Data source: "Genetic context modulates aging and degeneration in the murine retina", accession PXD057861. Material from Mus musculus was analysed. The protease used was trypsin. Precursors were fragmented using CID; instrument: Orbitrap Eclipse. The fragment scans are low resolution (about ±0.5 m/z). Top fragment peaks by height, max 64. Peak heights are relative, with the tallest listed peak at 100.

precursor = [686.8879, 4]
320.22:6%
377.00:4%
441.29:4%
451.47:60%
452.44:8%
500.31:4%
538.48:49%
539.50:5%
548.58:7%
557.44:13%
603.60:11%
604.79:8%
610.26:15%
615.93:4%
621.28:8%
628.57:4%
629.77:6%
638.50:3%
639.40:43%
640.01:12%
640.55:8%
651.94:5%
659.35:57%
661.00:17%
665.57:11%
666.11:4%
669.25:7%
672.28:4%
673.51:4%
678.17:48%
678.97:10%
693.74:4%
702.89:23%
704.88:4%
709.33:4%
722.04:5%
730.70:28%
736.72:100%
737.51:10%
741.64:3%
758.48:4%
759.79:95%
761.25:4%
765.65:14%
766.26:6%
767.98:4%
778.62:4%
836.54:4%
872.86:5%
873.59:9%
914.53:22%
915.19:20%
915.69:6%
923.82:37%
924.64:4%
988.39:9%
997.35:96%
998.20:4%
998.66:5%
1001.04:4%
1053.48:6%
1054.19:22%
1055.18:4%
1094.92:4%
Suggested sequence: [TMTpro]-FPETGYLWHVPLTFITSK[TMTpro] (almost certain)
Mods: a TMTpro tag on the N-terminus and a TMTpro tag on K18 | Elemental formula: C121[13C]14H200N24[15N]4O32 | Mass error: -0.3 ppm | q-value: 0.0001 | Source protein: Endoplasmic reticulum aminopeptidase 1 (Erap1, Q9EQH2) | Position in protein: 545-562 | Taxon: Mus musculus | Neutral mass: 2743.522 Da
Fragment ions:
* 451.47 = y1
* 538.48 = y2
* 539.50 = y2 iso1
* 557.44 = y7++
* 639.40 = y3
* 767.98 = b10++
* 836.54 = b5
* 914.53 = b13-H2O++
* 923.82 = b13++
* 988.39 = b14-H2O++
* 997.35 = b14++